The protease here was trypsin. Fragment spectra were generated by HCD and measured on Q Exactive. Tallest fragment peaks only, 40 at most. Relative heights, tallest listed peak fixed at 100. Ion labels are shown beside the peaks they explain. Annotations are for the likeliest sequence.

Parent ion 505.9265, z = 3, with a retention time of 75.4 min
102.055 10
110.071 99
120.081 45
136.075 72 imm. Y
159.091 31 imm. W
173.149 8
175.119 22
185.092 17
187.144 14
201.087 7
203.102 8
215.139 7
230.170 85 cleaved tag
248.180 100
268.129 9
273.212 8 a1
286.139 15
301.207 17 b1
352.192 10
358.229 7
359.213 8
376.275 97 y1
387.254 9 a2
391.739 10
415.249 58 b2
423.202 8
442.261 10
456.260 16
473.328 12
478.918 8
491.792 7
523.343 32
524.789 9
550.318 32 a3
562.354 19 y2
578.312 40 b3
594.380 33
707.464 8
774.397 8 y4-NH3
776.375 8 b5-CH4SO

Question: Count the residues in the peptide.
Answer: Peptide length = 8 residues.

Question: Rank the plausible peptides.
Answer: (+229.16)-ANYM(+15.99)DNWK(+229.16) 0.99

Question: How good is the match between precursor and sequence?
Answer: Expected m/z 505.9271; deviation -1.1 ppm.

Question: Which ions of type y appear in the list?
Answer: y1 and y2.

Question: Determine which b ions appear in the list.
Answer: b1, b2 and b3.